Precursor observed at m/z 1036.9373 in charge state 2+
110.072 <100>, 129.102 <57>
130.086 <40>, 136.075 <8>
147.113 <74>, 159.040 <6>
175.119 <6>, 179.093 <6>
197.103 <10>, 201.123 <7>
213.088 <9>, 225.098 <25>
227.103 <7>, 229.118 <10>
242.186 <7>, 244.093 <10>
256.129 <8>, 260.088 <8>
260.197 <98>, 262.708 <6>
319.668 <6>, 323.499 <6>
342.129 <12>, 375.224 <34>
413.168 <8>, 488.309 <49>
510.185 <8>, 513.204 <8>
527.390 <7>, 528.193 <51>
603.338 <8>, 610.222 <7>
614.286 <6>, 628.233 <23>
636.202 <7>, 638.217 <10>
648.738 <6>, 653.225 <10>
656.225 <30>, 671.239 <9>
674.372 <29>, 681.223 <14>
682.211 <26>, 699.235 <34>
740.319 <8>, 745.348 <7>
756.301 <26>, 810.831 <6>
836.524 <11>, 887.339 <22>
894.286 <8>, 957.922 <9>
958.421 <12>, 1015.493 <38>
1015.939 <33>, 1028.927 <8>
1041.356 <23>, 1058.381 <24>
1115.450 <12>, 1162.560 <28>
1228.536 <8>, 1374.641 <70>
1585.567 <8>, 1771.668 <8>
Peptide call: [Carbamyl]-DGSGDSHPDFPEDADIDLK
P(correct): 0.99
Competing matches: none close
Calculated mass: 2071.8607 Da
Error: -0.3 ppm
Protein match: Peptidyl-prolyl cis-trans isomerase D (PPID, Q08752)
Observed mass: 2071.860 Da
Fragment matches:
mz,ion
110.07,immonium H
129.10,y1-H2O
130.09,y1-NH3
147.11,y1
159.04,b1
197.10,SH-CO internal
201.12,DI-CO internal
213.09,PD internal
225.10,SH internal
227.10,PE internal
229.12,DI internal
242.19,y2-H2O
260.09,SGD internal
260.20,y2
342.13,PED internal
375.22,y3
413.17,PEDA internal
488.31,y4
528.19,PEDAD internal
603.34,y5
671.24,a7
674.37,y6
681.22,b7-H2O
699.24,b7
957.92,y18²⁺
958.42,y18²⁺ isotope
1015.49,y9
1058.38,b10
1162.56,y10
1374.64,y12
1585.57,b15

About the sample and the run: The sample analysed here came from Homo sapiens. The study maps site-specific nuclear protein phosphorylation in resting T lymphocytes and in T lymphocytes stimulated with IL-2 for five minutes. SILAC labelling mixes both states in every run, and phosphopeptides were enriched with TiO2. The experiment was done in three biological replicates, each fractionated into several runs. Sample details: material: T lymphocyte nuclei; extract: TiO2 phosphopeptide enrichment; silac mix: resting vs IL-2 stimulated 5 min. Peptides were generated by digestion with trypsin. Which fragmentation method? HCD.